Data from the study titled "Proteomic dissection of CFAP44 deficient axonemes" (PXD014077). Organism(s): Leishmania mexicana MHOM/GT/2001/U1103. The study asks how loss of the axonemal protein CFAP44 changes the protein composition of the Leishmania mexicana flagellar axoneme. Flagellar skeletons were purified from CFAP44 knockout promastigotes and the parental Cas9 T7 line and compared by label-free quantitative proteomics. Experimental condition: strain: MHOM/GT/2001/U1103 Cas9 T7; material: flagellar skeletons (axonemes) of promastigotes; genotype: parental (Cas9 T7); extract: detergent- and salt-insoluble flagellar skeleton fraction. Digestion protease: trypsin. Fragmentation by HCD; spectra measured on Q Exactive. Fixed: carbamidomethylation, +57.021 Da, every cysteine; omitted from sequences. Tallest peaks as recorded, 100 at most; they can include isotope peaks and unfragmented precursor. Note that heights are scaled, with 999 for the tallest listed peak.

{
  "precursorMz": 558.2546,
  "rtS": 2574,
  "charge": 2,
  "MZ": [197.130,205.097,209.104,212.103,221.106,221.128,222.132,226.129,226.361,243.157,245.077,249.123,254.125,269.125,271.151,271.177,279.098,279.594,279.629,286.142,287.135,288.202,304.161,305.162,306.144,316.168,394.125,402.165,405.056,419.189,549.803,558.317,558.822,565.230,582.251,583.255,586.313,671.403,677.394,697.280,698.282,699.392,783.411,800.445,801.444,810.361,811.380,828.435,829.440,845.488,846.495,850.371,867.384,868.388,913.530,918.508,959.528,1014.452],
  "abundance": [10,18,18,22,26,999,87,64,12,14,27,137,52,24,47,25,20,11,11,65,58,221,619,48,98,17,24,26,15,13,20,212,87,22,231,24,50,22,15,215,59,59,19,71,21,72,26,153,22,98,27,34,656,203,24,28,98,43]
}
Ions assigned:
| m/z | ion |
|---|---|
| 221.13 | a2 |
| 867.38 | y7 |
| 304.16 | y2 |
| 582.25 | y4 |
| 697.28 | y5 |
| 868.39 | y7 isotope |
| 249.12 | b2 |
| 306.14 | b3 |
| 222.13 | a2 isotope |
| 810.36 | y6 |
| 286.14 | internal-GLD |
| 698.28 | y5 isotope |
| 287.14 | y2-NH3 |
| 305.16 | y2 isotope |
| 1014.45 | y8 |
| 245.08 | internal-DE |
| 402.17 | y3-NH3 |
| 394.13 | internal-DYD |
| 583.26 | y4 isotope |
| 565.23 | y4-NH3 |
| 279.10 | internal-DY |
| 205.10 | internal-FG |
| 419.19 | y3 |
Rank 1: TFGLDYDER, probability 99%
Mods: none
Chemical formula: C49H70N12O18
Theoretical neutral mass: 1114.4931 Da
Precursor mass error: +1.4 ppm
Bond coverage: 7 of 8
From protein: Prohibitin (LMXM_16_1610, E9AQX4)
Position in protein: 105-113
Species: Leishmania mexicana
Residues whose order the peaks leave open: E8-R9
Looks chimeric with: RNPAFLELR, charge 2, m/z 558.32; its peaks: b2 271.15, y2 288.20, b5 586.31, y5 677.39, b6 699.39, b7 828.44, y7 845.49, y8 959.53